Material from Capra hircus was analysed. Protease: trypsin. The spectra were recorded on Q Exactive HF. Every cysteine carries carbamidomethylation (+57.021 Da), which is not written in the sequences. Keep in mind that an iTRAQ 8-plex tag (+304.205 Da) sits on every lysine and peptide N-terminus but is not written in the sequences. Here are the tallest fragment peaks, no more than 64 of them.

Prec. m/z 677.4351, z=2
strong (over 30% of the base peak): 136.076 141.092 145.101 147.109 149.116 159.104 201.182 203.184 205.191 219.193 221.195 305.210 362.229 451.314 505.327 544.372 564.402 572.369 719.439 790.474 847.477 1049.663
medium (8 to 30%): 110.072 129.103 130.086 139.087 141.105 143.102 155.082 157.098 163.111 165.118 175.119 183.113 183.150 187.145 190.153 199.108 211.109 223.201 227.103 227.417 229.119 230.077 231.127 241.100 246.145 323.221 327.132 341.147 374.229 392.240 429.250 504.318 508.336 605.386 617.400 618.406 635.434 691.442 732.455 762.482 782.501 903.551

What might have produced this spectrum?
GPIFALK
Confidence in the match: strong

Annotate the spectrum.
451.31	y1
564.40	y2
635.43	y3
782.50	y4
362.23	b1
572.37	b3
719.44	b4
790.47	b5
903.55	b6
618.41	y3-NH3
544.37	a3
691.44	a4
305.21	whole tag

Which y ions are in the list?
y1, y2, y3 and y4.

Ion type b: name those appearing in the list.
b1, b3, b4, b5 and b6.